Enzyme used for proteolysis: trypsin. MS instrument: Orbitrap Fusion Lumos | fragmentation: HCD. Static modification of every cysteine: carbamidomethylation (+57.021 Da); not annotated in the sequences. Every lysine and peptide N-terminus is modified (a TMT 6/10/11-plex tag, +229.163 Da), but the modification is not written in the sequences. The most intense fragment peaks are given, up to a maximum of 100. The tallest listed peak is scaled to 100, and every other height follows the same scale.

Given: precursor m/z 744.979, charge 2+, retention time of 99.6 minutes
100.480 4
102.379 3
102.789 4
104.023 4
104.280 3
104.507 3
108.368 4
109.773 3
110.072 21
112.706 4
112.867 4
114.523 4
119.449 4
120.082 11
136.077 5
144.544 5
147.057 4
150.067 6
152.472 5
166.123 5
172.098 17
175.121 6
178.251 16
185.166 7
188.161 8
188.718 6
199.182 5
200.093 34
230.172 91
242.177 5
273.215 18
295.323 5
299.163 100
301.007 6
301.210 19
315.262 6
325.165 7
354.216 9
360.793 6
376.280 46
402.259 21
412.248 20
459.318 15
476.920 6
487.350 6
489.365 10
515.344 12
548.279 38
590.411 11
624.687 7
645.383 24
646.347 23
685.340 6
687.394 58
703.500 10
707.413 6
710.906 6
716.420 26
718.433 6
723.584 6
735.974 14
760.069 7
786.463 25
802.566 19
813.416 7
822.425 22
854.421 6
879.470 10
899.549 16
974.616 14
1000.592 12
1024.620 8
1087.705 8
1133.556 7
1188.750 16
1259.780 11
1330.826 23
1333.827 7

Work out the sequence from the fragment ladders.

Precursor: m/z 744.979; charge: 2+; neutral mass: 1487.943 Da.

The y-ion series, read from the C-terminus, with a start of 19.018 (water plus a proton):
y1 376.280: +357.262 = K(+229.16)
y2 489.365: +113.085 = L/I
y3 590.411: +101.046 = T
y4 703.500: +113.089 = L/I
y5 802.566: +99.066 = V
y7 974.616: +172.050 = tentatively D + G, order unknown
y8 1087.705: +113.089 = L/I
y9 1188.750: +101.045 = T
The gap from the last y ion to the whole peptide (MH+) is 300.20, which corresponds to A with the terminal +229.16

b ladder from the N-terminus, baseline proton = 1.007:
b1 301.210: +300.203 = A with the terminal +229.16
b2 402.259: +101.049 = T
b3 515.344: +113.085 = L/I
b5 687.394: +172.050 = tentatively D + G, order unknown
b6 786.463: +99.069 = V
b7 899.549: +113.086 = L/I
b8 1000.592: +101.043 = T
Last b -> MH+ - H2O (whole peptide): 470.35 = tentatively K(+229.16) + L/I, order unknown

So far the sequence reads ATL<gap 172.050>VLTLK, with masses in place of the unread parts. L = Leu or Ile.

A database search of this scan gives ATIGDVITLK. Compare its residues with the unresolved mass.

GD accounts for the 172.050 gap (calc. 172.048).
The whole peptide comes to 1487.933 Da, against 1487.943 measured.

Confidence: secure, 99%
Identified fragments: 376.280 -> y1, 489.365 -> y2, 590.411 -> y3, 703.500 -> y4, 802.566 -> y5, 974.616 -> y7, 1087.705 -> y8, 1188.750 -> y9, 301.210 -> b1, 402.259 -> b2, 515.344 -> b3, 687.394 -> b5, 786.463 -> b6, 899.549 -> b7, 1000.592 -> b8, 273.215 -> a1, 487.350 -> a3, 735.974 -> precursor-H2O 2+, 230.172 -> intact tag